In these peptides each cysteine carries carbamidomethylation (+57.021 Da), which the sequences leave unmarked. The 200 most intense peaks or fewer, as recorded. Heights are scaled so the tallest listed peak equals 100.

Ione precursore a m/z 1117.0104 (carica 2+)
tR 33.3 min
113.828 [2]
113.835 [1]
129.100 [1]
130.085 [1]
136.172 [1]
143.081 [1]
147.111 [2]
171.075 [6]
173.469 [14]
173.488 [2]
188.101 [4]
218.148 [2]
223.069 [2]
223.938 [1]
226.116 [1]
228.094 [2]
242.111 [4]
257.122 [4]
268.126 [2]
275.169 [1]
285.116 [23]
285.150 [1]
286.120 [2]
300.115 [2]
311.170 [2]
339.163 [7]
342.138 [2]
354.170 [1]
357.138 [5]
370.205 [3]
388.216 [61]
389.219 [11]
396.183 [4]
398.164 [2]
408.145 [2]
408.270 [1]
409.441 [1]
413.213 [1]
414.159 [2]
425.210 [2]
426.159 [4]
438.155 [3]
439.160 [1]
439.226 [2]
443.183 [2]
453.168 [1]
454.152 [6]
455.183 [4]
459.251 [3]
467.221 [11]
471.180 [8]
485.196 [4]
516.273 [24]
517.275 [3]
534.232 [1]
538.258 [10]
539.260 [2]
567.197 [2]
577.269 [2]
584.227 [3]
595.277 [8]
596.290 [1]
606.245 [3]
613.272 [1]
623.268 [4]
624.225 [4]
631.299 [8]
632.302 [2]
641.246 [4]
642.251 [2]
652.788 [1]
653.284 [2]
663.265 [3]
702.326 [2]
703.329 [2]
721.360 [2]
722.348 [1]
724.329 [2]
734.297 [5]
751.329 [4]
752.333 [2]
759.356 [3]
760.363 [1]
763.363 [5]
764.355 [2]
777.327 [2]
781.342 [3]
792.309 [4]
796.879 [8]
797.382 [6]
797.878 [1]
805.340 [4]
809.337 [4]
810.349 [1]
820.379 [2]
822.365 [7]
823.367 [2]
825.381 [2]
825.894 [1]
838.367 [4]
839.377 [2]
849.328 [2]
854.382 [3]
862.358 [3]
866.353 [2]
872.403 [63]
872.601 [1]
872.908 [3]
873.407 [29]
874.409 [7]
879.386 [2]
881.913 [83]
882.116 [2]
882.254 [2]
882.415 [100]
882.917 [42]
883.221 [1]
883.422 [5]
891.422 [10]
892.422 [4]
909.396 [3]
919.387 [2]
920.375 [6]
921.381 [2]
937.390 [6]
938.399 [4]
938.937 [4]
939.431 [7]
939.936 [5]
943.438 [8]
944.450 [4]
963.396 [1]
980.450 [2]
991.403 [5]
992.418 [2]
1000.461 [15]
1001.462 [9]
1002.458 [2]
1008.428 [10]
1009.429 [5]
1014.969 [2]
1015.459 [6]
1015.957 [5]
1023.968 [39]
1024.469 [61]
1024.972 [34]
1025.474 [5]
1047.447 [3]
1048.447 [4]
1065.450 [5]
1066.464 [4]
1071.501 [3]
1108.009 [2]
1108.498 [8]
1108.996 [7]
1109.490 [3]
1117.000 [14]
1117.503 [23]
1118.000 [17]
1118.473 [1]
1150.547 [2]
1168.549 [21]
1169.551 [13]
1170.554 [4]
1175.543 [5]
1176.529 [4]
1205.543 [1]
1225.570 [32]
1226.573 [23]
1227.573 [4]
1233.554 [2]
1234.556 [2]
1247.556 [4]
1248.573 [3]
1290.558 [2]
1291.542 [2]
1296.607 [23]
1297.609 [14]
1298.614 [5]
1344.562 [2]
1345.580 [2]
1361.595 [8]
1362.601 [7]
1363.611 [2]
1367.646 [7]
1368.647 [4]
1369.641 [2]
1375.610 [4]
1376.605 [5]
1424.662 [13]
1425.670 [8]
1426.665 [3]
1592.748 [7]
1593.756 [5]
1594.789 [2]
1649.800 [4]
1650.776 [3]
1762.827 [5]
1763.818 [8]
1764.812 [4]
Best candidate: APPSDWPQEGEIVFDGTEMK, probability 0.90
Modifications: none | Molecular formula: C99H145N23O34S | Intensity explained: 17% | Cleavages seen: 5 of 19 | Residues whose order the peaks leave open: A1-P7, E11-M19
Labelled peaks:
m/z 129.100: y1-H2O
m/z 130.085: y1-NH3
m/z 147.111: y1
m/z 300.115: internal PSD
m/z 663.265: y6-NH3
m/z 751.329: b7
m/z 752.333: b7 iso1
m/z 781.342: y14-H2O++
m/z 809.337: y7-H2O
m/z 862.358: b8-NH3
m/z 879.386: b8
m/z 909.396: y8-NH3
m/z 991.403: b9-NH3
m/z 1008.428: b9
m/z 1009.429: b9 iso1
m/z 1047.447: b10-H2O
m/z 1065.450: b10
m/z 1108.009: p-H2O++
m/z 1108.498: p-NH3++
m/z 1108.996: p-NH3++ iso1
m/z 1109.490: p-NH3++ iso2
m/z 1117.000: p++
m/z 1117.503: p++ iso1
m/z 1118.000: p++ iso2
m/z 1150.547: y10-H2O
m/z 1168.549: y10
m/z 1169.551: y10 iso1
m/z 1170.554: y10 iso2
m/z 1225.570: y11
m/z 1226.573: y11 iso1
m/z 1227.573: y11 iso2
m/z 1290.558: b12-NH3

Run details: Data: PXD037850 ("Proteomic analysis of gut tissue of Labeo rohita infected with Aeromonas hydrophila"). The analysed material came from Labeo rohita. Recorded for this sample: material: intestine tissue; treatment: vehicle (PBS injection); time: 48 hours post infection. Digestion protease: trypsin. Spectra were acquired by HCD fragmentation; the instrument was Orbitrap Fusion.